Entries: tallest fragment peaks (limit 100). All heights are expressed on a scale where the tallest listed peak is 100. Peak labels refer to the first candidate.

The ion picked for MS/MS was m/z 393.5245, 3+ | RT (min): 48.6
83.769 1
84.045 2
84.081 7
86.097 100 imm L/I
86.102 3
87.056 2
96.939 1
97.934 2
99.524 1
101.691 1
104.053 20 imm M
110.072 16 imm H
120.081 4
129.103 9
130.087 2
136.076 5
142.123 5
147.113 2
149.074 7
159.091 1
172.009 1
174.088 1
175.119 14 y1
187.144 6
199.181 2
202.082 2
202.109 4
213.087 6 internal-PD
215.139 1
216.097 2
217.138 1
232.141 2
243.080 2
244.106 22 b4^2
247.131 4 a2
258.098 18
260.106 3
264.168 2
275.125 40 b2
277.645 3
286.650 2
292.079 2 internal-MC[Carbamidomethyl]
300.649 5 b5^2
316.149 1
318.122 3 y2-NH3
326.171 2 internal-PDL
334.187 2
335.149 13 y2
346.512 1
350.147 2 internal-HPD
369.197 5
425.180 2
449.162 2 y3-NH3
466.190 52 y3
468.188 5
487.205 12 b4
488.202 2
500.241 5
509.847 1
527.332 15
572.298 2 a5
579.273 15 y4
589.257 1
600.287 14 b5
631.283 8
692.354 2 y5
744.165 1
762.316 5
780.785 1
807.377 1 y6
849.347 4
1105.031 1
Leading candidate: HHPDLIMC[Carbamidomethyl]R [confident]
Modified residues: carbamidomethylation on C8; Formula: C49H79N17O13S2; Monoisotopic mass: 1177.5485 Da; Bonds covered: 7 of 8; Protein: PHD finger-like domain-containing protein 5A (NEMVEDRAFT_v1g218593, A7SWK0); Organism: Nematostella vectensis; Order taken from the database: none

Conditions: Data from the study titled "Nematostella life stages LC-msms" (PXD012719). The sample material stems from Nematostella vectensis. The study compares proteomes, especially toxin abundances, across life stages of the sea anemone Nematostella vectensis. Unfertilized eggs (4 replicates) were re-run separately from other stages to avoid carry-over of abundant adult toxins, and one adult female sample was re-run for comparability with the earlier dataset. The proteins underwent trypsin digestion. The peptide ions were fragmented by HCD; the mass spectrometer was Q Exactive.